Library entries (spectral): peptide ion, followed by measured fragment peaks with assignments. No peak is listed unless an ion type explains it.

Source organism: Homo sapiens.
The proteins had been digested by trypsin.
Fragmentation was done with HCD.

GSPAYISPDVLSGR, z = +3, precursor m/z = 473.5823
136.077 [27] (Imm-Y)
141.104 [9] (PA-CO internal)
145.062 [12] (b2)
158.094 [7] (y1-NH3)
169.099 [21] (PA internal)
175.121 [13] (y1)
185.093 [11] (SP internal)
213.089 [30] (PD internal)
232.142 [10] (y2)
300.121 [13] (SPD internal)
302.149 [8] (y3-NH3)
312.157 [9] (PDV internal)
313.153 [7] (b4)
319.175 [87] (y3)
332.163 [32] (PAY internal)
372.209 [38] (y7(2+))
415.726 [8] (y8(2+))
419.195 [7] (SPAY internal)
432.260 [100] (y4)
445.248 [13] (PAYI internal)
476.217 [15] (b5)
531.330 [51] (y5)
571.292 [10] (b6-H2O)
589.303 [11] (b6)
646.358 [44] (y6)
743.410 [33] (y7)
830.443 [18] (y8)
943.530 [7] (y9)
Conf.: 99%

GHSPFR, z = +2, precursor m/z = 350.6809
110.072 [20] (Imm-H)
112.088 [2] (Imm-R-NH3)
120.082 [3] (Imm-F)
157.109 [3] (y1-H2O)
158.093 [3] (y1-NH3)
167.094 [30] (a2)
175.120 [40] (y1)
195.089 [100] (b2)
245.130 [3] (y4-NH3(2+))
264.110 [16] (b3-H2O)
282.122 [5] (b3)
305.163 [4] (y2-NH3)
322.191 [6] (y2)
419.242 [67] (y3)
488.269 [4] (y4-H2O)
506.275 [86] (y4)
Conf.: 90%

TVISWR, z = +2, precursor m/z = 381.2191
158.092 [8] (y1-NH3)
159.092 [12] (Imm-W)
173.129 [100] (a2)
175.119 [34] (y1)
201.124 [17] (b2)
246.124 [4] (SW-CO internal)
274.119 [5] (SW internal)
344.171 [10] (y2-NH3)
361.198 [4] (y2)
431.203 [5] (y3-NH3)
448.230 [20] (y3)
543.306 [6] (y4-H2O)
561.315 [77] (y4)
Conf.: 95%